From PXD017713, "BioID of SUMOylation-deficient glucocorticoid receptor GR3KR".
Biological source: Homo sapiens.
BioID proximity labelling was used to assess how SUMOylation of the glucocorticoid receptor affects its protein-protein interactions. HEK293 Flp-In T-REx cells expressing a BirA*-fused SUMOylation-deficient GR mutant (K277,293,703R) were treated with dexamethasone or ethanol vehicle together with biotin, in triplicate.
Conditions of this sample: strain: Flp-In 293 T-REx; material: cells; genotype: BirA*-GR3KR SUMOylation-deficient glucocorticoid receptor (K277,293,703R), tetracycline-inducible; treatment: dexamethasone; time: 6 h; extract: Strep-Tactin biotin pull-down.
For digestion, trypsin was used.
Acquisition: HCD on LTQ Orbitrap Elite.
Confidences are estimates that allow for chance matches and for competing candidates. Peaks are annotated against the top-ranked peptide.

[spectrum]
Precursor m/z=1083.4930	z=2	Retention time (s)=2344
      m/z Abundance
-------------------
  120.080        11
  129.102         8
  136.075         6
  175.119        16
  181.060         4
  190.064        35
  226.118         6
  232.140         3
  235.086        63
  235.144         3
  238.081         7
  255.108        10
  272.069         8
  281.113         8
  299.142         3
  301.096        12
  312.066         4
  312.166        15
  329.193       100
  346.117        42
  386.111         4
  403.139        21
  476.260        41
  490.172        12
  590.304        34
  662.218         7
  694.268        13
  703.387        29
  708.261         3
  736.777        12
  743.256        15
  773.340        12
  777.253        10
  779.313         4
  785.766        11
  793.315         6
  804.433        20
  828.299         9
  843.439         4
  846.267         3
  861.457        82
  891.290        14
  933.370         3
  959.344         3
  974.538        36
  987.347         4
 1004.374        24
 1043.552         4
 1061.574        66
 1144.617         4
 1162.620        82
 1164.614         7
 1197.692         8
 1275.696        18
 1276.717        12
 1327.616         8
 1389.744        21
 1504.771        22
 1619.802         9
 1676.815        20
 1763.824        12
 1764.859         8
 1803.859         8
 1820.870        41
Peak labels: 175.119 y1+ | 232.140 y2+ | 329.193 y3+ | 476.260 y4+ | 590.304 y5+ | 703.387 y6+ | 804.433 y7+ | 861.457 y8+ | 974.538 y9+ | 1061.574 y10+ | 1162.620 y11+ | 1275.696 y12+ | 1389.744 y13+ | 1504.771 y14+ | 1619.802 y15+ | 1676.815 y16+ | 1820.870 y18+ | 346.117 b2+ | 403.139 b3+ | 490.172 b4+ | 662.218 b6+ | 777.253 b7+ | 891.290 b8+ | 1004.374 b9+ | 312.166 y3-NH3+ | 843.439 y8-H2O+ | 1043.552 y10-H2O+ | 1144.617 y11-H2O+ | 1803.859 y18-NH3+ | 386.111 b3-NH3+ | 987.347 b9-NH3+ | 190.064 a1+ | 120.080 F immonium
Putative peptide: (cam)-C(cam)QGSGDDNLTSLGTLNFPGR, leaning, 70%
Neutral mass: 2164.971 Da